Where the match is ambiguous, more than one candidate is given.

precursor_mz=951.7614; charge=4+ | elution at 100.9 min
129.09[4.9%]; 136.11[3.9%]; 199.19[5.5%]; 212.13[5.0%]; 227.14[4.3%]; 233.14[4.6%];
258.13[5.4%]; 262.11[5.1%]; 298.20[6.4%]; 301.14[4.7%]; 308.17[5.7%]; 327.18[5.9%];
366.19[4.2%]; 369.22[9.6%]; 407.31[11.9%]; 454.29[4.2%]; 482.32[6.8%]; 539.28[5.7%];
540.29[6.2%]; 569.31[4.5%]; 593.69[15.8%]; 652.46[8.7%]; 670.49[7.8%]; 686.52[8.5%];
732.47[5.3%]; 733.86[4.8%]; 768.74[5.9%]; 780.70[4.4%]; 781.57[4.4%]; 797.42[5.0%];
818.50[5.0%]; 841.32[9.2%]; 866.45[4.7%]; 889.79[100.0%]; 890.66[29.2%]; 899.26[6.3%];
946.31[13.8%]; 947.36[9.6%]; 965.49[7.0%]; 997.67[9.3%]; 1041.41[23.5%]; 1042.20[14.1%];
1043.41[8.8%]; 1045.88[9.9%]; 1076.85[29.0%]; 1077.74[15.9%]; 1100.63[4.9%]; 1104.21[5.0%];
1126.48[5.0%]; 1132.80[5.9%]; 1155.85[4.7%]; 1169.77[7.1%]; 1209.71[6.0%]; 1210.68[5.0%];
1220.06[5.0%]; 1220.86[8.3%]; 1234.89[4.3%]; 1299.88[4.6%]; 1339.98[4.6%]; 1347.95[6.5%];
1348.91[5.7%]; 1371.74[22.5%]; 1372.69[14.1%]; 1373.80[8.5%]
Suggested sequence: LIAALSTPSQQVQESVASCLPPLVPAVKEDAGGMIQR (90%)
Modifications: none
Formula: C165H279N45O53S2
From protein: Stalled ribosome sensor GCN1 (Gcn1, E9PVA8)
Precursor neutral mass: 3803.016 Da
Peak labels:
m/z 732.47: y7
m/z 1371.74: y13
m/z 686.52: y13^2
m/z 841.32: y16^2
m/z 889.79: y17^2
m/z 946.31: y18^2
m/z 997.67: y19^2
m/z 1041.41: y20^2
m/z 1076.85: y21^2
m/z 1347.95: y26^2
m/z 1045.88: y30^3
m/z 227.14: b2
m/z 298.20: b3
m/z 369.22: b4
m/z 482.32: b5
m/z 569.31: b6
m/z 670.49: b7
m/z 1209.71: b12
m/z 652.46: b7-H2O
m/z 965.49: b10-NH3
m/z 199.19: a2
m/z 1210.68: b12+i
m/z 1372.69: y13+i

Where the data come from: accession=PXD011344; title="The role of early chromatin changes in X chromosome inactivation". Species: Mus musculus. Sample details: strain: TX1072 female embryonic stem cell line or derived clone; material: embryonic stem cell nuclear extract; extract: anti-FLAG immunoprecipitation, on-bead digest. Protease used: trypsin. Instrument: Orbitrap Fusion; fragmentation: HCD. Expect fragment mass errors of up to 0.5 m/z.